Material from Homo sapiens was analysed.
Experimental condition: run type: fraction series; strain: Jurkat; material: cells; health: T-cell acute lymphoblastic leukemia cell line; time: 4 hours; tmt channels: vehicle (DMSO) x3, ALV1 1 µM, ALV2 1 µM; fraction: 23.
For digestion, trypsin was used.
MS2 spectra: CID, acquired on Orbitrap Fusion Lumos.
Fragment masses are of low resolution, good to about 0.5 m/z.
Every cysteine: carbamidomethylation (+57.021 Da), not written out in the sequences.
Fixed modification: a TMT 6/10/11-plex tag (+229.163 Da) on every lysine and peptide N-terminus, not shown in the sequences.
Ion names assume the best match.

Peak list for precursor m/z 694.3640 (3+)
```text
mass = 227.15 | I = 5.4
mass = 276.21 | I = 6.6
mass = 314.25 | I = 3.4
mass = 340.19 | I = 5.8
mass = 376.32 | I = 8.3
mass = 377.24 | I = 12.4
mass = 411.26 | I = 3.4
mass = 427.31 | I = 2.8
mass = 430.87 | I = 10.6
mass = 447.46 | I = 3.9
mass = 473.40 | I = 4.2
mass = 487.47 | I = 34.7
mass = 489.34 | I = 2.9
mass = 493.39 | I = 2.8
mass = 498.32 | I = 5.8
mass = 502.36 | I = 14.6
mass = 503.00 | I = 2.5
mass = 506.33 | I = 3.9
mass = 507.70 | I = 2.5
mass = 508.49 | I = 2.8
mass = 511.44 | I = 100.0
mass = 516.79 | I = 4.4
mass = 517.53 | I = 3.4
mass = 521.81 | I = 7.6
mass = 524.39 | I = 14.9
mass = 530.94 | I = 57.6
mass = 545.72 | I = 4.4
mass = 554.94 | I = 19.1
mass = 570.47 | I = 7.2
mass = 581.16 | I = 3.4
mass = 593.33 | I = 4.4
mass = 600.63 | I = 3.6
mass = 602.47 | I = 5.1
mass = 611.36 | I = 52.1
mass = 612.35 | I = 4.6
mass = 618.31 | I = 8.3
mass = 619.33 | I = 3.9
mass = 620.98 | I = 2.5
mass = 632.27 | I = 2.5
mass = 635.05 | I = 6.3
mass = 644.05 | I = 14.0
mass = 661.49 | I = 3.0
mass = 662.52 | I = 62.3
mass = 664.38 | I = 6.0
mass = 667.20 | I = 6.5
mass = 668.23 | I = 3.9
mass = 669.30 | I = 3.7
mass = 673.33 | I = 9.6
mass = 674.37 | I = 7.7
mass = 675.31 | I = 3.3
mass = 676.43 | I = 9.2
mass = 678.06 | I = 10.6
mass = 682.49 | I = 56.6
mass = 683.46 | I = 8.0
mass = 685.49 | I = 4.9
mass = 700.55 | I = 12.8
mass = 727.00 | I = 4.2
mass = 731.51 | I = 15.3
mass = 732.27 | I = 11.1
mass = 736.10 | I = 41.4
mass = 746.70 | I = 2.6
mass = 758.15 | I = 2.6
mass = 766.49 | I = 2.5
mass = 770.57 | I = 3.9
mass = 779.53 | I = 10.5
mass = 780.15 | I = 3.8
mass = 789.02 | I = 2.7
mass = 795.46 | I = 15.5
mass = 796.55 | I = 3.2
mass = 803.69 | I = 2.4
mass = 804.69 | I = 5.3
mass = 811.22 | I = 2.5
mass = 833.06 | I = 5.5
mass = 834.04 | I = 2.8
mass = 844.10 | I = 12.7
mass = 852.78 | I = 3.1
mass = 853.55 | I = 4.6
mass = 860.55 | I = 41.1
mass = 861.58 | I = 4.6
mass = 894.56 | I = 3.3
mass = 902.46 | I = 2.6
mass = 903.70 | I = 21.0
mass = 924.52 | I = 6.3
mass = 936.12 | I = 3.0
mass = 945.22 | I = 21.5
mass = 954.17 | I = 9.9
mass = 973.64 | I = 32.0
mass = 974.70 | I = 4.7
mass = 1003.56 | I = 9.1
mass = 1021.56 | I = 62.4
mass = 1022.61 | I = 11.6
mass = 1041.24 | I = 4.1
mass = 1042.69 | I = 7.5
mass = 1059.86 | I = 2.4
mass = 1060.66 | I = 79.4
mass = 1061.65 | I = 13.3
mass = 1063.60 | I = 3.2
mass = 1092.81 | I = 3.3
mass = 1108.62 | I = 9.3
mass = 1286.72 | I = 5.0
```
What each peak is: 511.44 (y9++), 1060.66 (b7), 1021.56 (y9), 530.94 (b7++), 682.49 (y6), 611.36 (y5), 736.10 (b11++), 860.55 (b5), 487.47 (b6++), 973.64 (b6), 945.22 (b15-H2O++), 903.70 (b14++), 554.94 (y10++), 795.46 (y7), 731.51 (b4), 524.39 (y4), 502.36 (y9-H2O++), 644.05 (b9++), 1061.65 (b7 isotope), 700.55 (b10++), 844.10 (b13-H2O++), 377.24 (y3), 1022.61 (y9 isotope), 430.87 (b5++), 779.53 (b12++), 954.17 (b15++), 1108.62 (y10), 1003.56 (y9-H2O), 618.31 (b3), 683.46 (y6 isotope), 1042.69 (b7-H2O), 276.21 (y2), 924.52 (y8), 664.38 (y6-H2O), 1286.72 (b9), 974.70 (b6 isotope), 861.58 (b5 isotope), 612.35 (y5 isotope), 593.33 (y5-H2O), 619.33 (b3 isotope), 506.33 (y4-H2O), 796.55 (y7 isotope), 489.34 (a2)
Ranking:
* TWTLELSPELASM[+15.9949]TTR - near certain
Mods: oxidation on M13
Molecular formula: C88[13C]4H150N21[15N]O30S
Calculated monoisotopic mass: 2080.0713 Da
Matched intensity: 74%
Backbone bonds with an ion: 13 of 15
Taxon: Homo sapiens
Precursor neutral mass: 2080.070 Da